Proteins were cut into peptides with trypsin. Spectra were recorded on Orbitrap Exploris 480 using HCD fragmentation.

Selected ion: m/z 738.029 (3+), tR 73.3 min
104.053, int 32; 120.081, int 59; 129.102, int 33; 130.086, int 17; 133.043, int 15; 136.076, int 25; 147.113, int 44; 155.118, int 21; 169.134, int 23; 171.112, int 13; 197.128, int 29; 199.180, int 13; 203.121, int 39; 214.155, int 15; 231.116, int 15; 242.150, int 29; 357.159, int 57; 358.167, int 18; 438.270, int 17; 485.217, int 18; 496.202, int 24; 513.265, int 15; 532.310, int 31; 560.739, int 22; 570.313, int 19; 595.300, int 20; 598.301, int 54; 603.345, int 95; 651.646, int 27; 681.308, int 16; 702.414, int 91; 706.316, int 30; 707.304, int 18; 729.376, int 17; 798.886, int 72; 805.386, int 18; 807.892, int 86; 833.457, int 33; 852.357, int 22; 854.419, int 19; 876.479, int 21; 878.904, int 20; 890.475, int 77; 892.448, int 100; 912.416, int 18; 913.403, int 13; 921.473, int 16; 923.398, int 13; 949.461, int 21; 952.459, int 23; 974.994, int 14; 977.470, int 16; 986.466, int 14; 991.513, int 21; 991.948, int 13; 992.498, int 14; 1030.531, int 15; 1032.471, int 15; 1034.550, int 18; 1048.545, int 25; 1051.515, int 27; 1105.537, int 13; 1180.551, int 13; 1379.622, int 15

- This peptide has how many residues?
  23 residues.

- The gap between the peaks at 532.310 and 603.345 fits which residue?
  A gap of 71.035 fits alanine (A), residue mass 71.037.

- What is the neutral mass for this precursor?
  By the relation M = (m/z − 1.00728) × 3, M is 2211.065 Da.

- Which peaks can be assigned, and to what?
  imm. M at 104.05 | y1-H2O+ at 129.10 | y1-NH3+ at 130.09 | imm. C(cam) at 133.04 | y1+ at 147.11 | internal PV-CO at 169.13 | internal GI at 171.11 | internal PV at 197.13 | internal MV-CO at 203.12 | a3+ at 214.16 | internal MV at 231.12 | b3+ at 242.15 | internal PVC[Carbamidomethyl] at 357.16 | b5+ at 438.27 | internal PPEGD at 496.20 | y5+ at 532.31 | b6+ at 598.30 | y6+ at 603.35 | y7+ at 702.41 | y17-H2O++ at 798.89 | y17++ at 807.89 | y8+ at 833.46 | y18-H2O++ at 878.90 | y9+ at 890.48 | y11-H2O+ at 1030.53 | y11+ at 1048.55 | b15+ at 1379.62

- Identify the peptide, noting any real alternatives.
    AGIPVC[Carbamidomethyl]PPEGDAGTGMVATNAVK [0.99]

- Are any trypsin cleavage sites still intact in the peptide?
  It has none.

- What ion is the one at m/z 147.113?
  At m/z 147.113: y1+, corresponding to the last residue (K), charge 1+.

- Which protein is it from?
  Xylulose kinase (Xylulokinase) (BT_0350, Q8AAW2, Bacteroides thetaiotaomicron), residues 249 to 271; number of other genes with the same peptide: 22.